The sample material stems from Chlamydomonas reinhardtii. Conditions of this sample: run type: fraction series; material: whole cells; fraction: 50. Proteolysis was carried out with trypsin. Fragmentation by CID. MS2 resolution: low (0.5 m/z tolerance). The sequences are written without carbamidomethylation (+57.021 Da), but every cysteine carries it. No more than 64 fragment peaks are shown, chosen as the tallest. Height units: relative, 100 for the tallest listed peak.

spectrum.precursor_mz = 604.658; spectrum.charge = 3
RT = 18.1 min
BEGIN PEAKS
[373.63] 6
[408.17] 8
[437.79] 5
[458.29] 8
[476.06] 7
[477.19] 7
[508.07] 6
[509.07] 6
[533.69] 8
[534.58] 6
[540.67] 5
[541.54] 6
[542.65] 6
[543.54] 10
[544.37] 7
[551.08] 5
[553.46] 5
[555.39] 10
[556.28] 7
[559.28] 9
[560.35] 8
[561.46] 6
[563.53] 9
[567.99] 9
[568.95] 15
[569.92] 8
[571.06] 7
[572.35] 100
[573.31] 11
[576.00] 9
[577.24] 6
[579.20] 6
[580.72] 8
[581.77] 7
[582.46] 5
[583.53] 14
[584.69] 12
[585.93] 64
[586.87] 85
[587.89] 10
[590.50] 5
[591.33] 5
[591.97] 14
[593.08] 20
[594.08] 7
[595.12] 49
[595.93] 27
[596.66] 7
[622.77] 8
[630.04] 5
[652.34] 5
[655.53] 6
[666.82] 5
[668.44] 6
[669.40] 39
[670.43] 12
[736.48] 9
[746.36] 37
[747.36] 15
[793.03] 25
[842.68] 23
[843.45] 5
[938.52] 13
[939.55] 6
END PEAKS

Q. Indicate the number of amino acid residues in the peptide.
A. 17 amino acid residues.

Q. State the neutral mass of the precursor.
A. Take the m/z, subtract 1.00728, multiply what remains by 3, and you get 1810.952 Da.

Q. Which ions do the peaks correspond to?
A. 572.35 [y11++]; 669.40 [b6]; 746.36 [y7]; 793.03 [y15++]; 842.68 [y16++]; 747.36 [y7 13C]; 938.52 [b9]; 670.43 [b6 13C]; 736.48 [y14++]; 477.19 [y4]; 939.55 [b9 13C]; 668.44 [b13++]; 582.46 [b11++]; 652.34 [b6-NH3]; 437.79 [y8++]; 630.04 [y12++]

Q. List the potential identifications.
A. KVINVDPTAKPGDNSTR
Estimated confidence: 99%

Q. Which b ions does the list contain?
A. b6, b9, b11 and b13.

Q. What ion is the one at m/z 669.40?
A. The peak at m/z 669.40 is b6: the first 6 residues (KVINVD), charge 1+.

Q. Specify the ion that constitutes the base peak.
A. m/z 572.35 is assigned as y11++, that is, the last 11 residues (PTAKPGDNSTR), charge 2+.

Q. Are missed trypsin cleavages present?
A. Cleavage did not occur after K1; the total is 1.